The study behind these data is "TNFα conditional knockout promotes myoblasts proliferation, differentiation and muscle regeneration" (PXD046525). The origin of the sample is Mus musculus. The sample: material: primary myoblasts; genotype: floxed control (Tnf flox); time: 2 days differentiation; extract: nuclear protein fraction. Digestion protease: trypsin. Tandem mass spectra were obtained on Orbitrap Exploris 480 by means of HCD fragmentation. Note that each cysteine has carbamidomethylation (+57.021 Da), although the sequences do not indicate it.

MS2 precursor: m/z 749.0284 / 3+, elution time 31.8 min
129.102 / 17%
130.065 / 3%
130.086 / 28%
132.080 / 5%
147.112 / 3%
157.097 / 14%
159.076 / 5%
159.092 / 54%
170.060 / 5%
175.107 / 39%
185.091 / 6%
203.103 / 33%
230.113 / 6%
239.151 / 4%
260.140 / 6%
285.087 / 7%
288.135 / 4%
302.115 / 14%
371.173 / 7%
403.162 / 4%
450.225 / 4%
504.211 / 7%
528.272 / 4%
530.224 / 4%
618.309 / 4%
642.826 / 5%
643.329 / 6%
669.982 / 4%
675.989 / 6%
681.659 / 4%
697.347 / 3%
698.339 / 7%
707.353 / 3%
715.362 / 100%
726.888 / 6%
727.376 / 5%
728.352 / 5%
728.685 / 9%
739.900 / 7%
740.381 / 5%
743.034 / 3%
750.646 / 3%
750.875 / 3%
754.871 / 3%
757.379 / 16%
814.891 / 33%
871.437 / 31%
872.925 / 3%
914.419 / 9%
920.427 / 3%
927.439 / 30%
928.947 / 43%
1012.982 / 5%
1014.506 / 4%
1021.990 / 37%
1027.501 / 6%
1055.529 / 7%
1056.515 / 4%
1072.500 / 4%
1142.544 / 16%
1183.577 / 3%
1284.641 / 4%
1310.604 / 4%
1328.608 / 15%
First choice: TTWDIDTQTQKPDPPASSEK (near certain)
Modified residues: none | Molecular formula: C96H149N25O37 | Matched intensity: 78% | Backbone bonds with an ion: 13 of 19 | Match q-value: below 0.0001 | Observed mass: 2244.063 Da | Residues the ladder does not order: T7-Q8, T9-Q10, P12-D13, P15-A16, S17-E19
Explained peaks: y1-H2O (129.102), y1-NH3 (130.086), y1 (147.112), int AS (159.076), W immonium (159.092), a2 (175.107), b2-H2O (185.091), b2 (203.103), int TQ (230.113), int TW-CO (260.140), int TW (288.135), int WD (302.115), b3-H2O (371.173), int TWD (403.162), y4 (450.225), b4 (504.211), y10^2 (528.272), int WDID (530.224), y6 (618.309), y12^2 (642.826), y12^2 M+1 (643.329), y18^3 (681.659), y7-H2O (697.347), y7-NH3 (698.339), y7 (715.362), y14^2 (757.379), y15^2 (814.891), y16^2 (871.437), y17-NH3^2 (920.427), y9 (927.439), y17^2 (928.947), y18-H2O^2 (1012.982), y18^2 (1021.990), y10 (1055.529), y19^2 (1072.500), y12 (1284.641)